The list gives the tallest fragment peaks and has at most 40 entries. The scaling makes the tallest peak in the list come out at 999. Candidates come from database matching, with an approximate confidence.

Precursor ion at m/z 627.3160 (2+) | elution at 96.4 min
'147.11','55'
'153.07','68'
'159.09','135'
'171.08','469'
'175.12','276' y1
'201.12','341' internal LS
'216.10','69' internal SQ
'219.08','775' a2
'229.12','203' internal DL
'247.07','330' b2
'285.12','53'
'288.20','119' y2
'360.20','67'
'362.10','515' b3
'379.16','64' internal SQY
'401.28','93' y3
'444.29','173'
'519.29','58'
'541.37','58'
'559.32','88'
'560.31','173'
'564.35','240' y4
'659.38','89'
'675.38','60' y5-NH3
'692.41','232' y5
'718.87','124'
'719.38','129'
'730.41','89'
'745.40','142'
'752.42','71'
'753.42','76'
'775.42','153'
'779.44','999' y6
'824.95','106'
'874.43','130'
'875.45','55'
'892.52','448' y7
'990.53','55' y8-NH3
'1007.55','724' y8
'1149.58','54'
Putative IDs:
1. DMDLSQYIIR, probability 99%
Modified residues: none
Chemical formula: C54H88N14O18S
Calculated monoisotopic mass: 1252.6122 Da
Error: +4.2 ppm
Matched intensity: 68%
Observed mass: 1252.617 Da

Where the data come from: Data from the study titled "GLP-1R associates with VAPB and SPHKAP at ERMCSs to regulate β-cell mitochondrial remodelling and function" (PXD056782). The specimen is from Rattus norvegicus. The protease here was trypsin. Acquisition details: instrument Q Exactive, fragmentation HCD.